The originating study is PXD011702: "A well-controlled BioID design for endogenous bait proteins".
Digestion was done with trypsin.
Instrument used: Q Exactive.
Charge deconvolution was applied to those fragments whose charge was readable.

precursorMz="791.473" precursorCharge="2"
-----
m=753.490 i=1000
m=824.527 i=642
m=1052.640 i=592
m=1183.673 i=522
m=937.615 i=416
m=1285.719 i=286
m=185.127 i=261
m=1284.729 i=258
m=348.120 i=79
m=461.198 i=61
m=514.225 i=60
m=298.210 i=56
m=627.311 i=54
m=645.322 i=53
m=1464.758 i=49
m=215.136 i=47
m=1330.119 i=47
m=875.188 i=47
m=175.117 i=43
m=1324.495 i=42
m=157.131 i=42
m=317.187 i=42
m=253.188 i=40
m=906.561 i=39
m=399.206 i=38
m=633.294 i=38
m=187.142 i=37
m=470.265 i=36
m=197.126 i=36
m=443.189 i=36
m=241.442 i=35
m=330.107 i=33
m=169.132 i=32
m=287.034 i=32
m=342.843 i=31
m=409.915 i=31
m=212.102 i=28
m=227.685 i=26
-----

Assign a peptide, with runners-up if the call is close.
LALTMDLAPLLLAAR
Confidence: confident
Next best: none

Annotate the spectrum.
175.117: y1+
317.187: y3+
753.490: y7+
824.527: y8+
937.615: y9+
1052.640: y10+
1183.673: y11+
1284.729: y12+
185.127: b2+
298.210: b3+
645.322: b6+
627.311: b6-H2O+
157.131: a2+
187.142: internal-LT-CO
197.126: internal-LT-H2O
215.136: internal-LT
330.107: internal-TMD-H2O
348.120: internal-TMD
461.198: internal-LTMD

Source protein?
UPF0598 protein C8orf82 (C8orf82, Q6P1X6), residues 200 to 214.

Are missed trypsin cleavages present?
Count: 0.

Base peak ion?
The peak at m/z 753.490 comes from y7+, that is, the last 7 residues (PLLLAAR), charge 1+.